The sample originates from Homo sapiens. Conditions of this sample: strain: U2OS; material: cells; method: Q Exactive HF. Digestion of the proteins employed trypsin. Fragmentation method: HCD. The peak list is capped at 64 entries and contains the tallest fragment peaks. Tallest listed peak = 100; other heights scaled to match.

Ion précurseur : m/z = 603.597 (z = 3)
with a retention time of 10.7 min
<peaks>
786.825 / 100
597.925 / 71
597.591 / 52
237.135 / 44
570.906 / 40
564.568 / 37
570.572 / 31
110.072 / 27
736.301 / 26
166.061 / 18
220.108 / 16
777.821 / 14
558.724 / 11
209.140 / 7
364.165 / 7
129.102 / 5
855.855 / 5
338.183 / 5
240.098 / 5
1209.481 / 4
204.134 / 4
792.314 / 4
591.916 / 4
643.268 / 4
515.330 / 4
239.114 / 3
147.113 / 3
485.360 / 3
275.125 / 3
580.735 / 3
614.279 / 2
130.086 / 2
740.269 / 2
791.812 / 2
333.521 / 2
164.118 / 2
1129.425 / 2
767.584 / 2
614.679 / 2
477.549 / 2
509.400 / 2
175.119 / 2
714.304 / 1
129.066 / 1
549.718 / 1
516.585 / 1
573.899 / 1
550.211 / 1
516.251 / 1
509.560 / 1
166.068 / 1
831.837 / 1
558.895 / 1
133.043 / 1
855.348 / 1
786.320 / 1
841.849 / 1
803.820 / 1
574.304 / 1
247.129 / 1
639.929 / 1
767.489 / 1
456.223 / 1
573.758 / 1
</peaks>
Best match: VHTGERPYEC[Carbamidomethyl]SEC[Carbamidomethyl]GK
Probability: 0.75
Alternatives: VHTGERPYEC[Carbamidomethyl]N[Deamidated]TC[Carbamidomethyl]GK [0.15]
Different peptides fit this precursor.
Observed mass: 1807.769 Da
Annotated peaks (best match):
imm(H): 110.072
y1-H2O: 129.102
y1-NH3: 130.086
imm(C(cam)): 133.043
y1: 147.113
y2: 204.134
a2: 209.140
b2: 237.135
int. HT: 239.114
b3: 338.183
y3: 364.165
y14+++: 570.572
y14+++ 13C: 570.906
precursor-H2O+++: 597.591
precursor-NH3+++: 597.925
y10++: 643.268
b12-H2O++: 714.304
y12++: 736.301
y6: 740.269
y13-H2O++: 777.821
y13++: 786.825
b14++: 831.837
y14++: 855.348
y9: 1129.425